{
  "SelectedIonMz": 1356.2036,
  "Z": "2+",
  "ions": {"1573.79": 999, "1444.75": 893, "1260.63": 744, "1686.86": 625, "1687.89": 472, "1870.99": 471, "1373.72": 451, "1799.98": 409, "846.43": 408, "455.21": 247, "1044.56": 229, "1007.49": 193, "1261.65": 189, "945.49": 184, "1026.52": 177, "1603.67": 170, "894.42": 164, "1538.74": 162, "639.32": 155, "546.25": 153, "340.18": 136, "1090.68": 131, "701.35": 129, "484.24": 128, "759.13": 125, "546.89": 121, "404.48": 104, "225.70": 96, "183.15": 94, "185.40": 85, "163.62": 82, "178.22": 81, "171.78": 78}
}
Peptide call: EGSPLEDLALLEALSEVVQNTENLK [high]
Modified residues: none; Monoisotopic mass: 2710.3913 Da; Precursor mass error: +0.5 ppm; Intensity explained: 64%; Protein: Elongator complex protein 1 (ELP1, O95163); Location: 1209-1233; Species: Homo sapiens; Measured neutral mass: 2710.393 Da; Order taken from the database: E1-L5, E6-L8, A9-L10, S15-E16, Q19-K25
Fragment matches: y14 1573.79, y13 1444.75, y11 1260.63, y15 1686.86, y17 1870.99, y12 1373.72, y7 846.43, internal-PLED 455.21, y9 1044.56, b10-H2O 1007.49, y8 945.49, internal-PLE 340.18, b5 484.24

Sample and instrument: Sample origin: Homo sapiens. Sample details: strain: HCT116; material: cells; treatment: doxorubicin and biotin; dose: doxorubicin 1 µM; biotin 50 µM; time: 24 h; medium: McCoy's 5A with dialyzed FBS; extract: streptavidin enrichment of biotinylated proteins. Proteins were cut into peptides with trypsin. The mass spectrometer used for acquisition was Q Exactive. Processing: isotope clusters collapsed and converted to charge 1; other peaks left as measured.